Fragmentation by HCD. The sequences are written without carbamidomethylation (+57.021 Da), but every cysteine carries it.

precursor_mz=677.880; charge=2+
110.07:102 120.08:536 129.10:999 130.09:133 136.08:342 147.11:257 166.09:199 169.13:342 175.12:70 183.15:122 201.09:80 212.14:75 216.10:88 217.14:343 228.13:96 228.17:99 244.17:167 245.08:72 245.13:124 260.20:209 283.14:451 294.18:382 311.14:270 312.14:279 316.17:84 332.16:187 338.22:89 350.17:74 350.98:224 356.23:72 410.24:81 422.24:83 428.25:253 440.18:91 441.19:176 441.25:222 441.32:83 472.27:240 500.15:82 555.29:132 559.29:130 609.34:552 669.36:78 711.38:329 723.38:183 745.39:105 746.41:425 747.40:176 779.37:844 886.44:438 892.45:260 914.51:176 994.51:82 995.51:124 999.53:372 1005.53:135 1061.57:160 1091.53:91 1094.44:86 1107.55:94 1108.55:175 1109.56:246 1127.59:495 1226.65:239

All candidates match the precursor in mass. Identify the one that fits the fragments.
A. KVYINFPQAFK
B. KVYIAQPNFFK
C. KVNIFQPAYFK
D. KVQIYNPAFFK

(D)

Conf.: 0.99
Labelled peaks:
F immonium 120.08
y1-H2O 129.10
y1-NH3 130.09
Y immonium 136.08
y1 147.11
b2 228.17
y2 294.18
int PAF 316.17
b3-H2O 338.22
b3 356.23
b7 2+ 422.24
y3 441.25
y5 609.34
precursor-NH3 2+ 669.36
y6 723.38
y7 886.44
b8 914.51
y8 999.53
b9 1061.57
y9 1127.59
y10 1226.65